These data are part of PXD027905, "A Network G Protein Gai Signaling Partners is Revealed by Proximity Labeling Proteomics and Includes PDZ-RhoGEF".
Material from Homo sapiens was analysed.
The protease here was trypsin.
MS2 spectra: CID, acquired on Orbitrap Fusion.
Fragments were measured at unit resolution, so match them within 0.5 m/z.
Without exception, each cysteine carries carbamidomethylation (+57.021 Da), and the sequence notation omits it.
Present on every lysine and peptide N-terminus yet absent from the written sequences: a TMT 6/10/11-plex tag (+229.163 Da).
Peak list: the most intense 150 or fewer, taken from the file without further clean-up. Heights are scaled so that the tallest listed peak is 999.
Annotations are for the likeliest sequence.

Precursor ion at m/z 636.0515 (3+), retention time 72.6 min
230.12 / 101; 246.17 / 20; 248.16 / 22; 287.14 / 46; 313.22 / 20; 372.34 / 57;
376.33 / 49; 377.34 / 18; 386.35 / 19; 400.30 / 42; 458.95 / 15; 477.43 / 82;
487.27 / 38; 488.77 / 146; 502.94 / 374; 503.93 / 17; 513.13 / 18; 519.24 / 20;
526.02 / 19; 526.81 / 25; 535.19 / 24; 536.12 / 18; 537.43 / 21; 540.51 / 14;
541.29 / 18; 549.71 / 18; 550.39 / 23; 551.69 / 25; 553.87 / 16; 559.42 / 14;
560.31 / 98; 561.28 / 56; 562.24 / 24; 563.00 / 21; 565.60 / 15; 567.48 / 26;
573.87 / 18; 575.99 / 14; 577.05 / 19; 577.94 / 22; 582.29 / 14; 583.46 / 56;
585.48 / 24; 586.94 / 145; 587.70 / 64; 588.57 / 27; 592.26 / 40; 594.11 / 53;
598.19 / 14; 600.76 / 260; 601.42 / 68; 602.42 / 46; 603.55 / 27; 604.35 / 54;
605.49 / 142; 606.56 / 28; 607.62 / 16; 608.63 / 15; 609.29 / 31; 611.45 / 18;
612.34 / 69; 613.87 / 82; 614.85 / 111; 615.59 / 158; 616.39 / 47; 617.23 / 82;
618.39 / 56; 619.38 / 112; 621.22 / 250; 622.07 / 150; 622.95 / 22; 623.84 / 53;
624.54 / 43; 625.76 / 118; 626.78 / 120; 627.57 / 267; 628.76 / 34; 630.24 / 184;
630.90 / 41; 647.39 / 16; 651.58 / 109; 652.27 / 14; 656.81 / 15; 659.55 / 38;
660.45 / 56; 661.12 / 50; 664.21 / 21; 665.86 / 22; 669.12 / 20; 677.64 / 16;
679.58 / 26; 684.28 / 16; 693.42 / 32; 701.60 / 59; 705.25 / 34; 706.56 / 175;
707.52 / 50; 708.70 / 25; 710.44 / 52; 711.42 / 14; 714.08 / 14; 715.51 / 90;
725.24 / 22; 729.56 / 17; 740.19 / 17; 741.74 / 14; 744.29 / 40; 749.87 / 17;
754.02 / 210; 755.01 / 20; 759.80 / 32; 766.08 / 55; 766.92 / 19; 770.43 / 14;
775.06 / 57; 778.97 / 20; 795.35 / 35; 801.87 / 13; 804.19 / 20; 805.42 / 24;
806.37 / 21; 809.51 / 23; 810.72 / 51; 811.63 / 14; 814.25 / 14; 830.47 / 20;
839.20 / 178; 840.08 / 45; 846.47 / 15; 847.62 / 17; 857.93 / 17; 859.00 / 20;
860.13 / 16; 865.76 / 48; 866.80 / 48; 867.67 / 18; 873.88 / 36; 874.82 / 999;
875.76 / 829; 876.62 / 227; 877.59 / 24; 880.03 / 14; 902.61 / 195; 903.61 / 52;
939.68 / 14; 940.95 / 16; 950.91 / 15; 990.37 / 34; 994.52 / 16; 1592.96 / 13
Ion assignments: {"376.33": "y1 +K", "477.43": "y2 +T", "605.49": "y3 +Q", "706.56": "y4 +T", "902.61": "y6 +PV", "754.02": "y9 2+ +SCK", "810.72": "y10 2+ +I", "287.14": "b1 +G", "400.30": "b2 +I", "487.27": "b3 +S", "502.94": "b5 2+ +CK", "600.76": "b7 2+ +PV", "651.58": "b8 2+ +T", "715.51": "b9 2+ +Q", "766.08": "b10 2+ +T", "372.34": "a2", "619.38": "a4", "377.34": "y1 isotope", "606.56": "y3 isotope", "707.52": "y4 isotope", "903.61": "y6 isotope"}
Possible identities:
  GISCKPVTQTK, 0.99
Monoisotopic mass: 1905.1326 Da; Precursor mass error: +0.0 ppm; Share of listed intensity explained: 24%; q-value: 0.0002; From protein: Zinc finger MYM-type protein 6 (ZMYM6, O95789); Protein's organism: Homo sapiens; Neutral mass: 1905.133 Da; Residues the ladder does not order: C4-K5, P6-V7